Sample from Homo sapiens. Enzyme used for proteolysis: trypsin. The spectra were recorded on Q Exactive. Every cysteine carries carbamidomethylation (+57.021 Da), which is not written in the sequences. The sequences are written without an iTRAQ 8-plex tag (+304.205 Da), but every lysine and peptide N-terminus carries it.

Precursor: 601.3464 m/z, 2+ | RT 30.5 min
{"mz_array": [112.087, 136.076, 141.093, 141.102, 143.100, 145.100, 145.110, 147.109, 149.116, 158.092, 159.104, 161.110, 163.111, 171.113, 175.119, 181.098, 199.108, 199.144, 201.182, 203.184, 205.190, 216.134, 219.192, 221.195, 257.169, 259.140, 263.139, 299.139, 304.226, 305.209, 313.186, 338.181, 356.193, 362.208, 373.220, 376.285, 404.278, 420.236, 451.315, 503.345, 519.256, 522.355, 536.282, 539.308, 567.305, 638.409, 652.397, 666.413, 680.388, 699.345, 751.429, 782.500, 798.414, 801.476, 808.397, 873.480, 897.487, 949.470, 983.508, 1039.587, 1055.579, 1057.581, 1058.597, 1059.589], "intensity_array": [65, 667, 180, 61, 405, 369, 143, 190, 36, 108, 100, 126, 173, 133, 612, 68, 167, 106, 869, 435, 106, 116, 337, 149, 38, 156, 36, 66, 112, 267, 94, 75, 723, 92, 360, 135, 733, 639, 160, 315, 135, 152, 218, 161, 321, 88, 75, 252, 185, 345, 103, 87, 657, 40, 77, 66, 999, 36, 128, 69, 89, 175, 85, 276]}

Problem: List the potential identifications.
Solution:
1. VVYYPTR, probability 95%

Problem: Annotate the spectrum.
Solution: 175.119 = y1 | 373.220 = y3 | 536.282 = y4 | 699.345 = y5 | 798.414 = y6 | 404.278 = b1 | 503.345 = b2 | 666.413 = b3 | 158.092 = y1-NH3 | 259.140 = y2-NH3 | 356.193 = y3-NH3 | 519.256 = y4-NH3 | 376.285 = a1 | 112.087 = imm(R-NH3) | 136.076 = imm(Y)

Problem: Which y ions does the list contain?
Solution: y1, y3, y4, y5 and y6.

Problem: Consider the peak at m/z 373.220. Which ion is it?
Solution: The ion observed at m/z 373.220 is y3. It represents the last 3 residues (PTR), charge 1+.